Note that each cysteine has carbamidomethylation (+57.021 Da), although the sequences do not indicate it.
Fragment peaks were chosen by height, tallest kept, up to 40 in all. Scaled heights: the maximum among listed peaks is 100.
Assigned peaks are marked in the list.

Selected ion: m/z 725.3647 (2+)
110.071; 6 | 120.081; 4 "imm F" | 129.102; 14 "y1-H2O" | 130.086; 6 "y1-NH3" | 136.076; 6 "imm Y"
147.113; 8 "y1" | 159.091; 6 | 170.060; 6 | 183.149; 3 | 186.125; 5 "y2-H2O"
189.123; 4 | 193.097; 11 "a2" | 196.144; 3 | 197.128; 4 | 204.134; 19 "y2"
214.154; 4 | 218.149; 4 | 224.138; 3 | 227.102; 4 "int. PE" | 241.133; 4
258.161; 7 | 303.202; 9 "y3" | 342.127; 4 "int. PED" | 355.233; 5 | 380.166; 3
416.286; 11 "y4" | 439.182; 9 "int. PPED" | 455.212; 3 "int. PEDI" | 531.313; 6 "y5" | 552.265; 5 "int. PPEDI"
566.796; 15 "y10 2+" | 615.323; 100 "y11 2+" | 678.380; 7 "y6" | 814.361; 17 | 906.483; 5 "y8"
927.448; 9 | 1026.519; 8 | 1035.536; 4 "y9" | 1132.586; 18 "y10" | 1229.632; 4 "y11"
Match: GYPPEDIFN(+0.98)LVGK (confidence 0.99)
Modifications: deamidation on N9
Calculated mass: 1448.7187 Da
Matched intensity: 74%
Cleavages seen: 10 of 12
Taxon: Homo sapiens
Order taken from the database: G1-Y2, D6-I7

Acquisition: The sample was prepared from Homo sapiens. Proteins were subjected to digestion with trypsin. How were the ions fragmented? By HCD.